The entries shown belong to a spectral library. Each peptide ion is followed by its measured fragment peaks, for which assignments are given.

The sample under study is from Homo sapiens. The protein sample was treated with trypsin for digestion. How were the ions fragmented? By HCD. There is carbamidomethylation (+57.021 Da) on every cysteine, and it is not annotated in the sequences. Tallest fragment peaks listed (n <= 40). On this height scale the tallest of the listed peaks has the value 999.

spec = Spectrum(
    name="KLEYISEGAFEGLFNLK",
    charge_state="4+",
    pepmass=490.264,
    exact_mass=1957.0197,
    peak_list=[(120.0812, 999, "imm. F"), (129.1027, 114, "y1-H2O"), (136.0760, 119, "imm. Y"), (143.1183, 91), (147.1132, 100, "y1"), (189.0874, 132, "internal SE-CO"), (197.1648, 49), (217.0816, 151, "internal SE"), (242.1865, 63, "b2"), (247.1452, 87), (249.1237, 61, "internal FE-CO"), (260.1975, 148, "y2"), (262.1191, 217, "internal FN"), (274.1038, 185, "internal SEG"), (277.1186, 135, "internal FE"), (327.1296, 50), (334.1399, 73, "internal FEG"), (345.1405, 79, "internal SEGA"), (353.2189, 57, "b3-H2O"), (357.2148, 92, "y3-NH3"), (371.2301, 79, "b3"), (374.2397, 209, "y3"), (375.2032, 79, "internal LFN"), (406.1997, 96, "internal LEY"), (477.2436, 57), (506.2965, 85, "a4"), (516.2845, 73, "b4-H2O"), (521.3093, 726, "y4"), (534.2935, 558, "b4"), (619.3818, 75, "a5"), (634.3953, 96, "y5"), (647.3774, 236, "b5"), (691.4146, 525, "y6"), (734.4139, 51, "b6"), (802.4492, 97, "y7-H2O"), (820.4587, 174, "y7"), (920.4728, 116, "b8"), (967.5246, 127, "y8"), (991.5121, 181, "b9"), (1095.5879, 94, "y10")]
)
Reliability: confident

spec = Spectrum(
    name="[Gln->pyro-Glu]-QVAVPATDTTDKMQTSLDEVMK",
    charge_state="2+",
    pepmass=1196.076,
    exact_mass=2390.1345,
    peak_list=[(129.1025, 93, "y1-H2O"), (130.0865, 48, "y1-NH3"), (143.1181, 75), (147.1129, 133, "y1"), (169.0974, 71, "internal PA"), (270.1451, 143, "internal PAT"), (278.1535, 270, "y2"), (282.1450, 226, "b3"), (353.2185, 384, "a4"), (377.2219, 124, "y3"), (381.2134, 297, "b4"), (385.1720, 195, "internal PATD"), (486.2192, 61, "internal PATDT"), (506.2650, 196, "y4"), (621.2922, 100, "y5"), (702.2944, 144), (734.3772, 51, "y6"), (753.3434, 49), (813.8899, 72, "y14++"), (817.8641, 88), (821.4090, 105, "y7"), (830.3900, 75), (921.9258, 73, "y16++"), (922.4448, 159), (996.9683, 110, "y18-H2O++"), (1005.9733, 999, "y18++"), (1050.5139, 77, "y9"), (1055.5062, 50, "y19++"), (1089.4956, 46), (1181.5566, 110, "y10"), (1187.0726, 77, "parent-H2O++"), (1198.0992, 43), (1309.6487, 102, "y11"), (1424.6782, 54, "y12"), (1505.6777, 45), (1525.7301, 44, "y13"), (1626.7731, 58, "y14"), (1733.7953, 47), (1842.8511, 48, "y16"), (2010.9530, 197, "y18")]
)
Reliability: confident

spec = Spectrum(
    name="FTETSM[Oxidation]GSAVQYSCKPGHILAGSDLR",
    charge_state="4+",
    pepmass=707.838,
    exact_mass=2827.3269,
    peak_list=[(101.0699, 155, "imm. Q"), (120.0804, 999, "imm. F"), (129.1020, 262), (136.0754, 212, "imm. Y"), (176.1066, 325), (203.1020, 161, "internal TE-CO"), (221.1282, 786, "a2"), (231.0961, 158, "internal TE"), (231.1140, 314, "b2-H2O"), (249.1233, 434, "b2"), (288.2027, 884, "y2"), (360.1533, 254, "b3-H2O"), (420.1663, 116), (547.2795, 251, "y5"), (568.3146, 235, "y11++"), (618.3185, 487, "y6"), (619.3326, 120), (698.8602, 123), (699.3509, 259), (712.3906, 158), (731.4023, 530, "y7"), (755.8911, 386, "y14++"), (763.0630, 109), (784.3951, 162), (818.0568, 165), (837.4239, 516, "y15++"), (892.9436, 296, "y16-NH3++"), (893.4658, 148), (901.4542, 444, "y16++"), (910.3912, 130), (917.4796, 115), (950.9913, 284, "y17++"), (952.0135, 150), (986.5171, 172, "y18++"), (987.0346, 132), (1030.5592, 117), (1058.5283, 351, "y20++"), (1059.5734, 186), (1135.6185, 502, "y11"), (1176.0977, 107)]
)
Reliability: confident

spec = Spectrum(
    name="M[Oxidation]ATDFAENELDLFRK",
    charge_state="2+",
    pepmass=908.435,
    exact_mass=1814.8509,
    peak_list=[(119.9220, 86), (120.0814, 114, "imm. F"), (125.8128, 71), (153.0850, 91), (155.0817, 183, "b2-CH4SO"), (174.9574, 91), (177.3083, 87), (191.0853, 279, "a2"), (214.3765, 104), (219.0803, 999, "b2"), (372.2555, 112), (387.1535, 154), (450.2834, 195, "y3"), (481.6762, 145), (563.3665, 473, "y4"), (791.4755, 172, "y6"), (876.4406, 206), (876.9393, 505), (999.8416, 168), (1034.5624, 249, "y8"), (1035.5869, 207), (1163.6066, 199, "y9"), (1234.6433, 566, "y10"), (1497.7371, 277), (1821.7772, 160)]
)
Reliability: confident